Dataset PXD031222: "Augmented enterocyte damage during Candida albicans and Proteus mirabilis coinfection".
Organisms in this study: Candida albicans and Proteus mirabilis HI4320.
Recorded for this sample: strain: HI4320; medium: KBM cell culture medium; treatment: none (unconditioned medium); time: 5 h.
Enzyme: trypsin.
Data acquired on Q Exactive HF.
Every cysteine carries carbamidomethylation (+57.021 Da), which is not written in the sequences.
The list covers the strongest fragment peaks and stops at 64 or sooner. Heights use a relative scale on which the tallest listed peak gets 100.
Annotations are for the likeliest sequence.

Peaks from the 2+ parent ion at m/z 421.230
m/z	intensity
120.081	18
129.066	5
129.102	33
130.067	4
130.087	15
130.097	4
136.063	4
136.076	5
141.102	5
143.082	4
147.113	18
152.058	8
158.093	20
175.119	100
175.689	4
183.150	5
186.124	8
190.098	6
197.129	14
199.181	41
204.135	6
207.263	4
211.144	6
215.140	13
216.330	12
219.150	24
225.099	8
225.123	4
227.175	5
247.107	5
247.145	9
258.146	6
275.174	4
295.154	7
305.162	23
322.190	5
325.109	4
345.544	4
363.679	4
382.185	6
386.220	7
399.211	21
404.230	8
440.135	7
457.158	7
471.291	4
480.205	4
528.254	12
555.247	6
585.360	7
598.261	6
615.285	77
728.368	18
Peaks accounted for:
175.119: y1
615.285: y5
199.181: a2
399.211: y3
158.093: y1-NH3
728.368: y6
528.254: y4
225.099: internal SH
295.154: y2-NH3
382.185: y3-NH3
598.261: y5-NH3
227.175: b2
Peptide call: LLSESHR
Match confidence: 0.98
PTMs: none
Explained intensity: 48%
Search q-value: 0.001
Measured neutral mass: 840.445 Da